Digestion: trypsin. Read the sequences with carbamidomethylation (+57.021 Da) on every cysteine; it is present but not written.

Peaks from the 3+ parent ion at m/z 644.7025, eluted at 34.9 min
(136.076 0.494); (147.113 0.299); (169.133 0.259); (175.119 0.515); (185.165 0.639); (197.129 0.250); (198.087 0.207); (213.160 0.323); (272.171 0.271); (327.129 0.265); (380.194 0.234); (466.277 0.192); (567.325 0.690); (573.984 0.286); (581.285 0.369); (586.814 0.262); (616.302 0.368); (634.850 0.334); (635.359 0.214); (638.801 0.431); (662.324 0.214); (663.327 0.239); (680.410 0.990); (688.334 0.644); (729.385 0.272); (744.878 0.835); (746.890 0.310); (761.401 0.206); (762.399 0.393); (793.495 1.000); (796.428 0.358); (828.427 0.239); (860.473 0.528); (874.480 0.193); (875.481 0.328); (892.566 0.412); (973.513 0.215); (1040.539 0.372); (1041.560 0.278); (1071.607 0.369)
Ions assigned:
ion	m/z
y1	175.12
y3	466.28
y4	567.33
y5	680.41
y6	793.50
y7	892.57
y13^2	746.89
y14^2	796.43
y15^2	860.47
y15^3	573.98
b2	213.16
b10	1040.54
a2	185.17
immonium Y	136.08
Call: VLKVNDGEGQVILTYKR, 0.80 or VLKVNDGEGQVLLTYKR, 0.20
Leucine and isoleucine cannot be told apart here.
Precursor neutral mass: 1931.086 Da